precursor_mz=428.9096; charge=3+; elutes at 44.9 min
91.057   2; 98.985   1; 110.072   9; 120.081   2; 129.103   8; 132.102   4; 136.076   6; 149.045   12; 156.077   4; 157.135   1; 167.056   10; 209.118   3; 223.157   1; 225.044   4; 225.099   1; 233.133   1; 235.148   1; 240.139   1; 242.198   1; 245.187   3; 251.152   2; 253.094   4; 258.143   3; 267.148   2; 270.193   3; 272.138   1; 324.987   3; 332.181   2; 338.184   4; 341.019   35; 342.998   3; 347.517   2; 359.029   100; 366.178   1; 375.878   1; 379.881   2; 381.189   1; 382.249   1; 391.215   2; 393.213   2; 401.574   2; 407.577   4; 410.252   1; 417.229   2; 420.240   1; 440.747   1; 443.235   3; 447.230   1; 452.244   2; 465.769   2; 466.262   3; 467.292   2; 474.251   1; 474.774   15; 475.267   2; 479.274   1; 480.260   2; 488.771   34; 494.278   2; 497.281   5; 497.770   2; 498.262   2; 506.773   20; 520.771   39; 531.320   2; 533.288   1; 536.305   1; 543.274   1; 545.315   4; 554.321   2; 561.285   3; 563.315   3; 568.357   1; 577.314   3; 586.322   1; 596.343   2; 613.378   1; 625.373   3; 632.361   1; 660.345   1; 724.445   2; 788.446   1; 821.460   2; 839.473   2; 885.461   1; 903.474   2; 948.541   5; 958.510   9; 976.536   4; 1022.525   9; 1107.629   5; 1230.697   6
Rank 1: RLM[Oxidation]GSVKDHLL
P(correct): 99%
PTMs: oxidation on M3; Molecular formula: C55H97N17O16S; Monoisotopic mass: 1283.7020 Da; Error: +3.9 ppm; Intensity explained: 26%; Cleavages seen: 9 of 10; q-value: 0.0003; Protein match: Protein timeless homolog (TIMELESS, Q9UNS1); Organism: Homo sapiens; Neutral mass: 1283.707 Da; Residues whose order the peaks leave open: R1-L2
Fragment assignments:
b9²⁺ 520.771
H immonium 110.072
b9-H2O 1022.525
y4 497.281
precursor-CH4SO³⁺ 407.577
y1 132.102
b9-CH4SO 976.536
y2 245.187
b8-H2O²⁺ 443.235
b3²⁺ 209.118
b5 561.285
y5 625.373
b2 270.193
b10²⁺ 577.314
internal KDHL 494.278
internal VKDH 480.260
b8 903.474
b8²⁺ 452.244
y6 724.445
b3 417.229
b8-CH4SO 839.473
internal KDH 381.189
internal DHL 366.178
a6 632.361
b5-H2O 543.274
b6 660.345
b7 788.446
a2 242.198
y3 382.249
b8-H2O 885.461
b5-H2O²⁺ 272.138
b4-CH4SO 410.252
y4-H2O²⁺ 240.139
b4 474.251
a5 533.288

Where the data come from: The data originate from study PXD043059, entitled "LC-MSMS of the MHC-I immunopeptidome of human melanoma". Derived from Homo sapiens. Conditions of this sample: extract: MHC class I immunoprecipitated peptides. Undigested sample; no protease applied. Note that the instrument was orbitrap.